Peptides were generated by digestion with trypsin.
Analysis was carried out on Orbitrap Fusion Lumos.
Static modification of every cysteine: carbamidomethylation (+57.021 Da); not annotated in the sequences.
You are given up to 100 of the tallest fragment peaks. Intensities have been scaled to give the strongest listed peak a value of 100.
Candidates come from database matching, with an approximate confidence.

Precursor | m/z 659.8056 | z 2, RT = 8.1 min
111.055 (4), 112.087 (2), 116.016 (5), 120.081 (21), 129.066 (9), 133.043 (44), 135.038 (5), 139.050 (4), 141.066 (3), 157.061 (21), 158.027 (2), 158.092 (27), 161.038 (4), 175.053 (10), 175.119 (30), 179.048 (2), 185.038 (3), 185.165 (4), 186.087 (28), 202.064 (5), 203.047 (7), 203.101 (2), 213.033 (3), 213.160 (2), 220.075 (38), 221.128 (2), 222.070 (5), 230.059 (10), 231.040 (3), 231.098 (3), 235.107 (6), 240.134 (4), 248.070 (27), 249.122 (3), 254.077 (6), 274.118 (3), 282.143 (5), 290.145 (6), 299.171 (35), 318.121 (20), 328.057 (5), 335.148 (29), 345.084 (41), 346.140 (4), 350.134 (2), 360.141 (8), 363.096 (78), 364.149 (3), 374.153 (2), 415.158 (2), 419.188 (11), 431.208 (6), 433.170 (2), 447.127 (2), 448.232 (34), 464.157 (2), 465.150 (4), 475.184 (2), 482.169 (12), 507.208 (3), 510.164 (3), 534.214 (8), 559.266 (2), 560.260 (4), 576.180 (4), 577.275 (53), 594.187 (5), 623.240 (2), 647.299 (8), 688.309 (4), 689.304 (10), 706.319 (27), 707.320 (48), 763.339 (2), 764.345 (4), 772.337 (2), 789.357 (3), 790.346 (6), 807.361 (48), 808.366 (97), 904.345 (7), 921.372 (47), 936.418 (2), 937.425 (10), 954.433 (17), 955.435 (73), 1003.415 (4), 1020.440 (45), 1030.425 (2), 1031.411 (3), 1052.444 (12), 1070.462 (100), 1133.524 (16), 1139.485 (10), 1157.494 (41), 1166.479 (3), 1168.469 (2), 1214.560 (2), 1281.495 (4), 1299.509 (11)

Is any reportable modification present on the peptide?
None.

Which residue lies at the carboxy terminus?
Arginine, written R.

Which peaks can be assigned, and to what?
112.087 = immonium R-NH3 | 133.043 = immonium C(cam) | 158.092 = a(2) | 175.119 = y(1) | 186.087 = b(2) | 282.143 = b(3)-NH3 | 290.145 = y(2) | 299.171 = b(3) | 419.188 = y(3) | 534.214 = y(4) | 647.299 = y(5) | 904.345 = y(7)-NH3 | 921.372 = y(7) | 1003.415 = y(8)-NH3 | 1020.440 = y(8) | 1133.524 = y(9)

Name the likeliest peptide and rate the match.
#1 NAIVNCLDEDR: almost certain

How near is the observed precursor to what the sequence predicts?
The error is -1.3 ppm, given a calculated m/z of 659.8064.

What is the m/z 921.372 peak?
The ion at m/z 921.372 is y(7), corresponding to the last 7 residues (NCLDEDR), charge 1+.

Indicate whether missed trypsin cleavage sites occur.
There are none.

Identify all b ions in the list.
b2 and b3.